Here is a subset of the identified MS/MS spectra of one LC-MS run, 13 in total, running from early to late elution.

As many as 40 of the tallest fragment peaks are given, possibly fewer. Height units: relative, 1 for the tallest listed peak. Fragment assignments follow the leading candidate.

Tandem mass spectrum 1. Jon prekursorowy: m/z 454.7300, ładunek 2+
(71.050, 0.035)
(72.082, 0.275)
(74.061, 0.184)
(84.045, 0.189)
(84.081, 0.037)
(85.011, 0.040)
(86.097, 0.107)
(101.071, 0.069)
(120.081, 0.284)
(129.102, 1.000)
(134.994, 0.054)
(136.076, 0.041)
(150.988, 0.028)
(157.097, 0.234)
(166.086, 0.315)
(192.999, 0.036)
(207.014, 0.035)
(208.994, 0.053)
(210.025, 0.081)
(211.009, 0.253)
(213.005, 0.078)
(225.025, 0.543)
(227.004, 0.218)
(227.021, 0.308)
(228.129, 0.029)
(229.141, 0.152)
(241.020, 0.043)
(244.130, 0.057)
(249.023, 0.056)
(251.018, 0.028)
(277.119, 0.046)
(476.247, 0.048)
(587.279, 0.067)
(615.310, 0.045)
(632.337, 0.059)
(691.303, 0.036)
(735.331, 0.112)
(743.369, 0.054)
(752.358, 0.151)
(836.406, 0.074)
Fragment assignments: 72.082 imm. V | 74.061 imm. T | 84.045 imm. Q-NH3 | 84.081 imm. K-NH3 | 101.071 imm. Q | 120.081 imm. F | 129.102 a2 | 157.097 b2 | 166.086 y1 | 244.130 a3 | 277.119 y2-NH3 | 615.310 b6 | 735.331 y6-NH3 | 743.369 b7 | 752.358 y6
Peptide matches:
  GVDKNTQF | fairly high
Chemical formula: C39H61N11O14; Observed mass: 907.445 Da; Residues whose order the peaks leave open: G1-V2, D3-T6

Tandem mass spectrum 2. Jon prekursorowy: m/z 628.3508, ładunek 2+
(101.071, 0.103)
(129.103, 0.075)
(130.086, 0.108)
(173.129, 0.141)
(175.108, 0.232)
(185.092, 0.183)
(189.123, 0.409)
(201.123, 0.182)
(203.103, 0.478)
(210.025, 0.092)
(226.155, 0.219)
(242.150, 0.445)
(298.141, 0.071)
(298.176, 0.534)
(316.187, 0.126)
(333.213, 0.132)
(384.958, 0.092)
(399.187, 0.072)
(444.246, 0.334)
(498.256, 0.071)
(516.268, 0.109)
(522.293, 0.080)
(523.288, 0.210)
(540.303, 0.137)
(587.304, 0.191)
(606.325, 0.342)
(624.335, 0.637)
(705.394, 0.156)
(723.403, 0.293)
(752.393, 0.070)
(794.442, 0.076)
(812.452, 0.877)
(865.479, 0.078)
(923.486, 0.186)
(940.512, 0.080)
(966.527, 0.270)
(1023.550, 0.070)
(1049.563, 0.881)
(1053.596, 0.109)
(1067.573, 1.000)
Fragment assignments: 101.071 imm. Q | 173.129 int. TV-CO | 175.108 a2 | 185.092 b2-H2O | 189.123 y2 | 201.123 int. TV | 203.103 b2 | 226.155 int. PK | 242.150 int. IQ | 298.141 int. PAE | 298.176 b3-H2O | 316.187 b3 | 399.187 int. PAET | 444.246 b4 | 498.256 int. PAETV | 523.288 b5-H2O | 587.304 y6 | 624.335 int. PKPAET | 794.442 y8-H2O | 812.452 y8 | 923.486 y9-NH3 | 940.512 y9 | 966.527 b9 | 1049.563 b10-H2O | 1053.596 y10 | 1067.573 b10
Peptide matches:
  TTIQPKPAETVA | high
Chemical formula: C55H94N14O19; Observed mass: 1254.687 Da; Residues whose order the peaks leave open: P5-K6, P7-E9, V11-A12

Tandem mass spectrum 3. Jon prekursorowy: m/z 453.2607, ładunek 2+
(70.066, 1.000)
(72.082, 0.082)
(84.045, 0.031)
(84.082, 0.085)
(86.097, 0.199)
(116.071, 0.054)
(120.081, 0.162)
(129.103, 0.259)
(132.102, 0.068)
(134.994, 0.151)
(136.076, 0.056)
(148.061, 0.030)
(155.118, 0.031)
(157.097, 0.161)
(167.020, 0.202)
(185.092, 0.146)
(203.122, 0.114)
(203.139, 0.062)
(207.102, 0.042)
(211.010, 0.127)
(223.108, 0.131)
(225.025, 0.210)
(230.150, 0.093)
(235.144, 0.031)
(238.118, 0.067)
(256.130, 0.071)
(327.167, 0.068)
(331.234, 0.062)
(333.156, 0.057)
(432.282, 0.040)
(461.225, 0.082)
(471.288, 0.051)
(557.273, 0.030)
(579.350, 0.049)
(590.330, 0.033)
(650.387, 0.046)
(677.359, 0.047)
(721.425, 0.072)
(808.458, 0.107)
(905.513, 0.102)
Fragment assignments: 70.066 imm. P | 84.082 imm. K-NH3 | 86.097 imm. L/I | 120.081 imm. F | 132.102 y1 | 157.097 a2 | 185.092 b2 | 203.139 y2 | 230.150 int. TK | 238.118 b3-H2O | 256.130 b3 | 327.167 b4 | 331.234 y3 | 432.282 y4 | 557.273 b6-H2O | 579.350 y5 | 650.387 y6 | 721.425 y7 | 808.458 y8 | 905.513 prec
Peptide matches:
  PSAAFTKAL | high
Chemical formula: C42H68N10O12; Observed mass: 904.507 Da; Residues whose order the peaks leave open: none

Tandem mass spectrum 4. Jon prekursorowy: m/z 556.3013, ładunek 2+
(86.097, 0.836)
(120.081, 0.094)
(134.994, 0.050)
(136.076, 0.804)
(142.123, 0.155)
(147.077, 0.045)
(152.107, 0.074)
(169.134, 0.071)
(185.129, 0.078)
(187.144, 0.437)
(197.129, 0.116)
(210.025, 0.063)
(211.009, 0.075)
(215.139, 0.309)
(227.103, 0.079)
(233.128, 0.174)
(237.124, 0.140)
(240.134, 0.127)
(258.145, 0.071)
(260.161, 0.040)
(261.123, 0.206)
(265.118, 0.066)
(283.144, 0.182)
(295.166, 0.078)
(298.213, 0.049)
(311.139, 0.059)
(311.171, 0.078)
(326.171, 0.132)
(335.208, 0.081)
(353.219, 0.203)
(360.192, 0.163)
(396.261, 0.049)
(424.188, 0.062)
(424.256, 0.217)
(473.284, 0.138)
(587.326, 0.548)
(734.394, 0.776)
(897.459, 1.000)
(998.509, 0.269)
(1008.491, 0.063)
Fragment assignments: 86.097 imm. L/I | 120.081 imm. F | 136.076 imm. Y | 185.129 y2-H2O | 187.144 a2 | 197.129 b2-H2O | 215.139 b2 | 237.124 int. TY-CO | 260.161 y3 | 265.118 int. TY | 283.144 int. YF-CO | 311.139 int. YF | 360.192 b3-H2O | 473.284 y5 | 587.326 y6 | 734.394 y7 | 897.459 y8 | 998.509 y9
Peptide matches:
  LTYFNGRGLA | high
Chemical formula: C51H78N14O14; Observed mass: 1110.588 Da; Residues whose order the peaks leave open: G6-R7, G8-A10

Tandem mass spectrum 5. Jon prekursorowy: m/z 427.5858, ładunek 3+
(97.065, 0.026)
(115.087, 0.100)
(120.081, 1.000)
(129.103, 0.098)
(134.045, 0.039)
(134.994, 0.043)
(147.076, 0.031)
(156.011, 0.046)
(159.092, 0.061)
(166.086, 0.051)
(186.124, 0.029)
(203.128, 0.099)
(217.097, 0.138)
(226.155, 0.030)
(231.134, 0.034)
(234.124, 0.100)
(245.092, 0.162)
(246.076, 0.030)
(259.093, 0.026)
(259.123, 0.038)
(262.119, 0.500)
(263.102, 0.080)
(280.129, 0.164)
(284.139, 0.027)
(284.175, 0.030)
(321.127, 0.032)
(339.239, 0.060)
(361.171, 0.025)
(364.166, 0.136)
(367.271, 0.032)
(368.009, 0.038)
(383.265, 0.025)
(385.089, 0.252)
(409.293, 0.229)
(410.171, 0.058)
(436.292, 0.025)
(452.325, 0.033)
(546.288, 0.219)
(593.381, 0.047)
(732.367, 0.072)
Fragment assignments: 134.045 y1 | 159.092 imm. W | 226.155 b2 | 339.239 b3 | 361.171 y4 | 452.325 b4 | 546.288 y6 | 732.367 y7
Peptide matches:
  PKIIPWGKVGAD | fairly high
Chemical formula: C61H97N15O15; Observed mass: 1279.736 Da; Residues whose order the peaks leave open: P1-K2, G7-K8, V9-A11

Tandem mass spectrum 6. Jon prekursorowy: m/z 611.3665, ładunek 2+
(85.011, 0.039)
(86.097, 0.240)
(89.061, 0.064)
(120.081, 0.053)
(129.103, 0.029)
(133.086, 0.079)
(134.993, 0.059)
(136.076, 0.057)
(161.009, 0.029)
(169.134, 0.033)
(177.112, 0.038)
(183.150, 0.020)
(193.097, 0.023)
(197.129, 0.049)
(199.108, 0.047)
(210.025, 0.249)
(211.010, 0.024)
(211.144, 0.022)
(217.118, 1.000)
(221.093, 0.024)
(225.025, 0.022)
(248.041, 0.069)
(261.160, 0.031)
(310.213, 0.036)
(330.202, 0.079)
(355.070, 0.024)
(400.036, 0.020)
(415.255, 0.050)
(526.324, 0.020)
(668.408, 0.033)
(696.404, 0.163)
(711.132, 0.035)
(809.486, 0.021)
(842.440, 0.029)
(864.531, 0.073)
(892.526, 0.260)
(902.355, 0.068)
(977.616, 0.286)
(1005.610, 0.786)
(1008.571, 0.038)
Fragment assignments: 86.097 imm. L/I | 169.134 int. PV-CO | 183.150 int. PI-CO | 197.129 int. PV | 199.108 y2-H2O | 211.144 int. PI | 217.118 y2 | 310.213 int. IPV | 330.202 y3 | 526.324 y5 | 668.408 a6 | 696.404 b6 | 864.531 a8 | 892.526 b8 | 977.616 a9 | 1005.610 b9
Peptide matches:
  VTREPIPVLPT | fairly high
Chemical formula: C56H96N14O16; Observed mass: 1220.718 Da; Residues whose order the peaks leave open: V1-I6, P7-V8, P10-T11

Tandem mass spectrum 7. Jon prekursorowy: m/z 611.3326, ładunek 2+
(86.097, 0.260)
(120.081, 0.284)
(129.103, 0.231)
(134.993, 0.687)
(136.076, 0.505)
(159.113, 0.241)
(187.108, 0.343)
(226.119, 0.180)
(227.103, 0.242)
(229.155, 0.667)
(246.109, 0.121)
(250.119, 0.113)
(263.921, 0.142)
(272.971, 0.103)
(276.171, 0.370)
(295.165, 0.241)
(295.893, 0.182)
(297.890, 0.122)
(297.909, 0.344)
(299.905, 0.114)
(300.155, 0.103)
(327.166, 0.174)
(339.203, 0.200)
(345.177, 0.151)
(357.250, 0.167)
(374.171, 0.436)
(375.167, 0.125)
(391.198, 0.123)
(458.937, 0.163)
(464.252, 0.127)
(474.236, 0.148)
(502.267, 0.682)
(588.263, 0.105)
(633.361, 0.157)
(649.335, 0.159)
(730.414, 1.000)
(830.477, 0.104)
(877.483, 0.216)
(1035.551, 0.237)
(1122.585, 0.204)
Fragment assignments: 86.097 imm. L/I | 120.081 imm. F | 159.113 a2 | 187.108 b2 | 226.119 b3-H2O | 227.103 int. PE | 229.155 y2 | 246.109 int. SGT | 276.171 int. FK | 327.166 b4-H2O | 345.177 b4 | 357.250 y3 | 374.171 int. FPE | 474.236 b5-H2O | 502.267 int. PEFK | 633.361 y5 | 730.414 y6 | 877.483 y7 | 1035.551 y9 | 1122.585 y10
Peptide matches:
  VSGTFPEFKPL | high
Chemical formula: C59H88N12O16; Observed mass: 1220.651 Da; Residues whose order the peaks leave open: G3-T4, E7-F8, P10-L11

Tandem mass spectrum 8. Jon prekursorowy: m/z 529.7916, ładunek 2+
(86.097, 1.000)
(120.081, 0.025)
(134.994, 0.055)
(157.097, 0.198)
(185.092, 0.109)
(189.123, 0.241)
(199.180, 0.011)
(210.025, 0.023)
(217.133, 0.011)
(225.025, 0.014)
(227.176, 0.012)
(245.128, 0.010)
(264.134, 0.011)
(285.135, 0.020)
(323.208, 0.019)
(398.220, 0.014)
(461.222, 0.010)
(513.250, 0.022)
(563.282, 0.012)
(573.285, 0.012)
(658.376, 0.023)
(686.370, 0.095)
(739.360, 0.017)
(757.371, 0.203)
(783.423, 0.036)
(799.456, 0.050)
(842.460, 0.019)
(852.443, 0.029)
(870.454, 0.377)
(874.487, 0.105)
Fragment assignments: 86.097 imm. L/I | 120.081 imm. F | 157.097 a2 | 185.092 b2 | 189.123 y2 | 199.180 int. IL-CO | 217.133 int. PF-CO | 227.176 int. IL | 245.128 int. PF | 264.134 b3-H2O | 323.208 int. PPK | 461.222 int. CPFI | 513.250 b5 | 573.285 int. PKCPF | 686.370 int. PKCPFI | 739.360 b7-H2O | 757.371 b7 | 842.460 a8 | 852.443 b8-H2O | 870.454 b8 | 874.487 y8
Peptide matches:
  SPPKCPFILG | fairly high
Chemical formula: C50H79N11O12S; Observed mass: 1057.569 Da; Residues whose order the peaks leave open: S1-P2, P3-C5, P6-F7, L9-G10

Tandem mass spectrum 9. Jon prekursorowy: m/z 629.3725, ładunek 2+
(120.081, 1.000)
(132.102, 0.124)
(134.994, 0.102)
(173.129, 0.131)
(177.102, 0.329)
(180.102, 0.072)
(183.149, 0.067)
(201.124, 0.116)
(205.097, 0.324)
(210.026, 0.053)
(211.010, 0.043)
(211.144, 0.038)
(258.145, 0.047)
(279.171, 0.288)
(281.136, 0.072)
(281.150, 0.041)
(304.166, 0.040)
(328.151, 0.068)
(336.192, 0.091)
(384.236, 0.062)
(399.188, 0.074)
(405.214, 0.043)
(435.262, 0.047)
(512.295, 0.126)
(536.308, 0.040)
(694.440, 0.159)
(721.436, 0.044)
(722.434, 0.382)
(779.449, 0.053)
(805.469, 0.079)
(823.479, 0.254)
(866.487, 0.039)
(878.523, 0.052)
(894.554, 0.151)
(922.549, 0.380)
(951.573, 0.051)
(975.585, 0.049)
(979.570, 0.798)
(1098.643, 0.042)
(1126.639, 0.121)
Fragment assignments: 120.081 imm. F | 132.102 y1 | 173.129 int. TV-CO | 177.102 int. GF-CO | 183.149 int. PI-CO | 201.124 int. TV | 205.097 int. GF | 211.144 int. PI | 258.145 int. TVG | 279.171 y2 | 304.166 int. VGF | 336.192 y3 | 384.236 b3 | 405.214 int. TVGF | 435.262 y4 | 512.295 b4 | 536.308 y5 | 694.440 a6 | 722.434 b6 | 805.469 b7-H2O | 823.479 b7 | 894.554 a8 | 922.549 b8 | 951.573 a9 | 979.570 b9 | 1098.643 a10 | 1126.639 b10
Peptide matches:
  INRQPITVGFL | high
Chemical formula: C58H96N16O15; Observed mass: 1256.730 Da; Residues whose order the peaks leave open: I1-R3, P5-I6

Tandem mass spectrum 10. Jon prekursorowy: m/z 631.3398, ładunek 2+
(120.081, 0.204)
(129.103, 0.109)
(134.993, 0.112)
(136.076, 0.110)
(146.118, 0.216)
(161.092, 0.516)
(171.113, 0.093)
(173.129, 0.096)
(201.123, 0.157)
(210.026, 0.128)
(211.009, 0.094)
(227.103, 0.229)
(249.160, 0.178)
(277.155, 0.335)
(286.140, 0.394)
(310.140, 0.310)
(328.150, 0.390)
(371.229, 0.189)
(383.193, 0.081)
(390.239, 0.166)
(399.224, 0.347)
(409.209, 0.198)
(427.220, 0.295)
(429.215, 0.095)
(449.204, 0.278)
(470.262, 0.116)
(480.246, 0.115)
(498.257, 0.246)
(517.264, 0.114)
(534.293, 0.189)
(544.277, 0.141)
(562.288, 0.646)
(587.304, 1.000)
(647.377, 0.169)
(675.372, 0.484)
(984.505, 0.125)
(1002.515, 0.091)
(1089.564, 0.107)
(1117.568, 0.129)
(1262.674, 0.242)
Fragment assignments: 136.076 imm. Y | 161.092 y2 | 171.113 b2 | 173.129 int. TV-CO | 201.123 int. TV | 227.103 int. PE | 249.160 int. IY-CO | 277.155 int. IY | 286.140 b3 | 310.140 int. PET-H2O | 328.150 int. PET | 371.229 a4 | 390.239 int. IYI | 399.224 b4 | 427.220 int. PETV | 449.204 int. GDIY | 498.257 int. PETVA | 534.293 a5 | 544.277 b5-H2O | 562.288 b5 | 587.304 y6 | 647.377 a6 | 675.372 b6 | 984.505 b9-H2O | 1002.515 b9
Peptide matches:
  LGDIYIPETVAA | high
Chemical formula: C58H92N12O19; Observed mass: 1260.665 Da; Residues whose order the peaks leave open: L1-G2, P7-T9

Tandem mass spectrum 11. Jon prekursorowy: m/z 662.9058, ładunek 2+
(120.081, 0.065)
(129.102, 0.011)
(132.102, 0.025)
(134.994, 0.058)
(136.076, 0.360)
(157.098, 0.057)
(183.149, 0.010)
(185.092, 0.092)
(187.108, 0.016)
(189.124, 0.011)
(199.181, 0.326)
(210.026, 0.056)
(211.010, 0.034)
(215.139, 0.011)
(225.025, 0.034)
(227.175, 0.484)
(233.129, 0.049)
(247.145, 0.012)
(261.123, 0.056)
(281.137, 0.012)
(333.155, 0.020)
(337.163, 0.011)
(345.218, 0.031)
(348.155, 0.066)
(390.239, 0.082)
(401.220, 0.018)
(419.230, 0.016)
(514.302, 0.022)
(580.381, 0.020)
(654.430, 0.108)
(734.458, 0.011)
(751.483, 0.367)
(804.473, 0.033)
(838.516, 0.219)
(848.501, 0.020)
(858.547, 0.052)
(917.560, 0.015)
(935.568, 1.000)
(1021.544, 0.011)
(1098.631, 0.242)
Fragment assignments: 132.102 y1 | 136.076 imm. Y | 157.098 int. PS-CO | 185.092 int. PS | 199.181 a2 | 227.175 b2 | 233.129 int. YP-CO | 261.123 int. YP | 348.155 int. YPS | 390.239 b3 | 654.430 y6 | 734.458 y7-NH3 | 751.483 y7 | 838.516 y8 | 917.560 y9-H2O | 935.568 y9 | 1098.631 y10
Peptide matches:
  LIYPSPPVRAVL | high
Chemical formula: C64H105N15O15; Observed mass: 1323.797 Da; Residues whose order the peaks leave open: P7-V11

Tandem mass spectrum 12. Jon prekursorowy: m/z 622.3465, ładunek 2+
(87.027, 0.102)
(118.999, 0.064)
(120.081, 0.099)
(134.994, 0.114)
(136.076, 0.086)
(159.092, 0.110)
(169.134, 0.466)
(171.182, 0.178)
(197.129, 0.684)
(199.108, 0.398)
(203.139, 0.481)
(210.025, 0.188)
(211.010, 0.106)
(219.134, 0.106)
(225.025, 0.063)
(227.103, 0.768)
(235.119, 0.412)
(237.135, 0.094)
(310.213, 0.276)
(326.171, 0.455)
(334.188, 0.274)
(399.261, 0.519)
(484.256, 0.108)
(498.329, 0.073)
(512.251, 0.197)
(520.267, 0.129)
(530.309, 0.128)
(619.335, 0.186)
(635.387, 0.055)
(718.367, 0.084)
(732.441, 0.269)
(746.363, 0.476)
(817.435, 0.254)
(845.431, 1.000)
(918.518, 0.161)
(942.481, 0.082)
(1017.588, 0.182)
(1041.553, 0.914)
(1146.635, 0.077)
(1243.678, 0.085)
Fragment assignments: 159.092 imm. W | 169.134 int. VP-CO | 197.129 int. VP | 199.108 a2 | 203.139 y2 | 227.103 b2 | 235.119 int. PH | 237.135 int. HV | 310.213 int. PVI | 326.171 b3 | 334.188 int. PHV | 399.261 y4 | 484.256 a4 | 498.329 y5 | 512.251 b4 | 520.267 int. VWPH | 530.309 int. PHVPV | 635.387 y6 | 718.367 a6 | 732.441 y7 | 746.363 b6 | 817.435 a7 | 845.431 b7 | 918.518 y8 | 942.481 b8 | 1017.588 y9 | 1041.553 b9 | 1146.635 y10 | 1243.678 prec
Peptide matches:
  PEVWPHVPVIA | high
Chemical formula: C61H90N14O14; Observed mass: 1242.678 Da; Residues whose order the peaks leave open: I10-A11

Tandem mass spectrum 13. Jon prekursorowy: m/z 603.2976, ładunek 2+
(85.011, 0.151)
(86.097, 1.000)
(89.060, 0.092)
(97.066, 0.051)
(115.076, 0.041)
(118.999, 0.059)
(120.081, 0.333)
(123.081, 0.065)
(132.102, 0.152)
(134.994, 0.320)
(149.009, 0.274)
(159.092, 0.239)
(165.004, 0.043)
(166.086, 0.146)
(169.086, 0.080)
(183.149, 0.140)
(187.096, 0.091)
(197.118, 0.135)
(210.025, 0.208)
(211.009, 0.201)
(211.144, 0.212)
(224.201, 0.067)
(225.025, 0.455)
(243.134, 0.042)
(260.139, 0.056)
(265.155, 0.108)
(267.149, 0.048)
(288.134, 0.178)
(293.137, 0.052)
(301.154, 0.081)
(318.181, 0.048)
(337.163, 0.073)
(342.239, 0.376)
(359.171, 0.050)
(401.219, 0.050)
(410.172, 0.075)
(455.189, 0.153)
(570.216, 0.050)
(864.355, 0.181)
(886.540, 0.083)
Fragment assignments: 86.097 imm. L/I | 120.081 imm. F | 132.102 y1 | 267.149 a2 | 342.239 y3 | 410.172 b3 | 455.189 int. PAGGGD | 864.355 b9
Peptide matches:
  FFDPAGGGDPIL | fairly high
Chemical formula: C57H80N12O17; Observed mass: 1204.581 Da; Residues whose order the peaks leave open: F1-D3, P4-D9, P10-I11

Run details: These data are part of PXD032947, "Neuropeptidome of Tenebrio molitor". The sample was obtained from Tenebrio molitor. Which protease was used? None; the peptides were measured undigested. Which instrument? Q Exactive.